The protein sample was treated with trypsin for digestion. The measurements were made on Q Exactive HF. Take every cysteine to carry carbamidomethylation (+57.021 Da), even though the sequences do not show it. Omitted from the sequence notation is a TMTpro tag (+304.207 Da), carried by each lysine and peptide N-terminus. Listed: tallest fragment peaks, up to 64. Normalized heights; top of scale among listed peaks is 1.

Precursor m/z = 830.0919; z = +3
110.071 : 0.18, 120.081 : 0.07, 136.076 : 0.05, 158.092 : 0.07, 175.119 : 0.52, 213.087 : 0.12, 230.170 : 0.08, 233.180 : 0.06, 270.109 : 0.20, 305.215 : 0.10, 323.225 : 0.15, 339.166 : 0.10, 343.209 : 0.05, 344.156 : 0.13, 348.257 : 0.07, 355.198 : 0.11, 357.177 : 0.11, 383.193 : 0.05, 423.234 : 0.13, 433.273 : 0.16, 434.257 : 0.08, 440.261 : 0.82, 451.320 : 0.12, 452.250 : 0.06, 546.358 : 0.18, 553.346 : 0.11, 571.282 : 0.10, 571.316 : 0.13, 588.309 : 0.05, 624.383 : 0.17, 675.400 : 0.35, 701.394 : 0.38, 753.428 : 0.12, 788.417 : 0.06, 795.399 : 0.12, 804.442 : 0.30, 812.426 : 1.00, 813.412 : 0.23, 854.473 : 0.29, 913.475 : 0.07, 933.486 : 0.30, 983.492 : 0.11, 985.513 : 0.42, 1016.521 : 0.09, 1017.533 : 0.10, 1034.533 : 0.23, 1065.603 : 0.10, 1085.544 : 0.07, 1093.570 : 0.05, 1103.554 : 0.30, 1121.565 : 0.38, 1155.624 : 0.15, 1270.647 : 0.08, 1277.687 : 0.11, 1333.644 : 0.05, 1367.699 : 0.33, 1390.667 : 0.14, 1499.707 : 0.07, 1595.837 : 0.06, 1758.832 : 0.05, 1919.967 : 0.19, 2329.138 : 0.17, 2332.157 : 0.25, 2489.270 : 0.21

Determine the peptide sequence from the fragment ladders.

Charge 3+ and m/z 830.0919 put the neutral mass of the precursor at 2487.254 Da.

y-ion series, C-terminus onward, starting at 19.018 (water plus a proton):
y1 175.119: +156.101 = R
y3 343.209: +168.090 = a mass that would fit A + P
y4 440.261: +97.052 = P
y5 553.346: +113.085 = L/I
y6 624.383: +71.037 = A
y7 753.428: +129.045 = E
y8 854.473: +101.045 = T
y9 985.513: +131.040 = M
y11 1155.624: +170.111 = a mass that would fit A + V, or G + L/I
y12 1270.647: +115.023 = D
y13 1367.699: +97.052 = P
Beyond the last y ion, up to the whole peptide (MH+): 1120.56 = a stretch of undetermined residues

For the b series, read from the N-terminus and start from a proton (1.007):
b1 433.273: +432.266 = Q with the terminal +304.21
b2 546.358: +113.085 = L/I
b3 675.400: +129.042 = E
b4 804.442: +129.042 = E
b5 933.486: +129.044 = E
b6 1034.533: +101.047 = T
b7 1121.565: +87.032 = S
b9 1333.644: +212.079 = a mass that would fit D + P
b10 1390.667: +57.023 = G

Across the two ladders, b 1390.667 to the complement of y 985.513: 113.09 = L/I

Reading, N- to C-terminus: QLEEETSPDGLMTEALP(168.090 Da)R (unresolved stretches are given as masses). Mass does not tell L from I, so L stands for either.

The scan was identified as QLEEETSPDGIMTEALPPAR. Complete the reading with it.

168.090 = PA (calculated 168.090)
Its calculated mass is 2487.249 Da, and the precursor gives 2487.254.

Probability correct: 99%
Peak identities: y1-17 158.092, y1 175.119, int(PD) 213.087, int(PDG) 270.109, cleaved tag 305.215, y3 343.209, int(PDGI) 383.193, y4-17 423.234, b1 433.273, y4 440.261, b2 546.358, y5 553.346, y6 624.383, b3 675.400, y7 753.428, b4 804.442, y8 854.473, b5 933.486, y9 985.513, b6-18 1016.521, b6-18 isotope 1017.533, b6 1034.533, a7 1093.570, b7-18 1103.554, b7 1121.565, y11 1155.624, y12 1270.647, b9 1333.644, y13 1367.699, b10 1390.667